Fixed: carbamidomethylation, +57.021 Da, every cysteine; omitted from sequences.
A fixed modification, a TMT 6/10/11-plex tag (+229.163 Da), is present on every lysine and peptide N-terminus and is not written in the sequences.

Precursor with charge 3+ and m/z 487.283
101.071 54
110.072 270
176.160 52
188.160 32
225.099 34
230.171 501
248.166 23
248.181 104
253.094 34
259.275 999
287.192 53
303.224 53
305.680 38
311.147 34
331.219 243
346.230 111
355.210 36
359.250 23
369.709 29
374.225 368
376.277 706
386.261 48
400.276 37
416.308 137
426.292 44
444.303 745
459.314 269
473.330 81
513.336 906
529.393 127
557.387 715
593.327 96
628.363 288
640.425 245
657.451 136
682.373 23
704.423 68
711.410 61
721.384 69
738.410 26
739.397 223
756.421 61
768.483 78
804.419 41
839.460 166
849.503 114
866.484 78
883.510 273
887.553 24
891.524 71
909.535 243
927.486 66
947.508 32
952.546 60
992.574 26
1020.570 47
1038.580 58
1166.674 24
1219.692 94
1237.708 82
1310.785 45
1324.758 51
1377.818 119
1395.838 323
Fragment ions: 376.277 (y1); 513.336 (y2); 628.363 (y3); 756.421 (y4); 331.219 (b1); 444.303 (b2); 557.387 (b3); 704.423 (b4); 947.508 (b6); 359.250 (y1-NH3); 305.680 (y3-H2O^2+); 738.410 (y4-H2O); 739.397 (y4-NH3); 369.709 (y4-H2O^2+); 839.460 (y5-CH4SO); 952.546 (y6-CH4SO); 426.292 (b2-H2O); 640.425 (b4-CH4SO); 768.483 (b5-CH4SO); 883.510 (b6-CH4SO); 1020.570 (b7-CH4SO); 303.224 (a1); 416.308 (a2); 529.393 (a3); 225.099 (int(DH-CO)); 253.094 (int(DH)); 101.071 (Imm-Q); 110.072 (Imm-H); 230.171 (cleaved tag)
Top candidate: TLLM(+15.99)QDHK
Assignment confidence: 0.99
Alternative assignments: nothing close
Elemental formula: C58[13C]8H112N14[15N]2O18S
Calculated mass: 1458.8270 Da
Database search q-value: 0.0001
Protein: Uncharacterized protein YfmG (yfmG, O34722)
Taxon: Bacillus subtilis
Measured neutral mass: 1458.827 Da
Residues whose order the peaks leave open: none

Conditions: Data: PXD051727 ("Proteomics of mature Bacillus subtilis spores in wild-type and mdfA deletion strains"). In terms of species, the sample is from Bacillus subtilis PY79. Sample details: strain: PY79; material: mature spores; extract: high pH reversed-phase peptide fraction; fraction: 5. Digestion protease: trypsin. Instrument used: Orbitrap Fusion.